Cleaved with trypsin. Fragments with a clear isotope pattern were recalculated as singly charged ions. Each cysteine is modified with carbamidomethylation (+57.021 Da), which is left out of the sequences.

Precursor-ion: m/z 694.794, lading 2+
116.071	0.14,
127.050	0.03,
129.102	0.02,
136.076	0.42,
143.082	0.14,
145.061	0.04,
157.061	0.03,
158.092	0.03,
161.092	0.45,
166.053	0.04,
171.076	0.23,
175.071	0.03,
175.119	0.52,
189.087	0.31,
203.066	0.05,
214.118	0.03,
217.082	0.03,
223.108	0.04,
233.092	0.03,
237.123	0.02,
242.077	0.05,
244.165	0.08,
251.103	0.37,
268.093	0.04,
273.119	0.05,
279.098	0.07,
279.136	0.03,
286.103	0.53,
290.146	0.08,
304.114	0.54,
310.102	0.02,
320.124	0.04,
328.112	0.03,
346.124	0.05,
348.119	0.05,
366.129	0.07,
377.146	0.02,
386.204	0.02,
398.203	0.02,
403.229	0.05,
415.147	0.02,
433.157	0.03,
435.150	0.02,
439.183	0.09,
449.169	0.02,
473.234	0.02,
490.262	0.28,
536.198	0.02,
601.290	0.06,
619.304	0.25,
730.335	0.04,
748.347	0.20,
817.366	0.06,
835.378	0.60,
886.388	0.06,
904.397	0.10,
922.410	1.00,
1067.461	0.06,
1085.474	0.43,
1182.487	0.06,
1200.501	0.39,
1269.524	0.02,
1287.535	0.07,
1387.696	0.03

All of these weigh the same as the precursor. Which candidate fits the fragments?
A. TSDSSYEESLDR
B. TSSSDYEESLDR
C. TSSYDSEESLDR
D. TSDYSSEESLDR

It's D: TSDYSSEESLDR. b and y ions matched: 11 for A, 9 for B, 11 for C and 13 for D.

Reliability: 0.99
Peak annotations: 136.08 [Imm-Y], 157.06 [int. SS-H2O], 158.09 [y1-NH3], 161.09 [a2], 171.08 [b2-H2O], 175.07 [int. SS], 175.12 [y1], 189.09 [b2], 203.07 [int. SD], 217.08 [int. SE], 223.11 [int. YS-CO], 233.09 [int. YS-H2O], 251.10 [int. YS], 273.12 [y2-NH3], 279.10 [int. DY], 286.10 [b3-H2O], 290.15 [y2], 304.11 [b3], 328.11 [int. SEE-H2O], 346.12 [int. SEE], 348.12 [int. SDY-H2O], 366.13 [int. SDY], 386.20 [y3-NH3], 403.23 [y3], 433.16 [int. SSEE], 449.17 [b4-H2O], 473.23 [y4-NH3], 490.26 [y4], 536.20 [b5-H2O], 601.29 [y5-H2O], 619.30 [y5], 730.34 [y6-H2O], 748.35 [y6], 817.37 [y7-H2O], 835.38 [y7], 904.40 [y8-H2O], 922.41 [y8], 1067.46 [y9-H2O], 1085.47 [y9], 1182.49 [y10-H2O], 1200.50 [y10], 1269.52 [y11-H2O], 1287.54 [y11]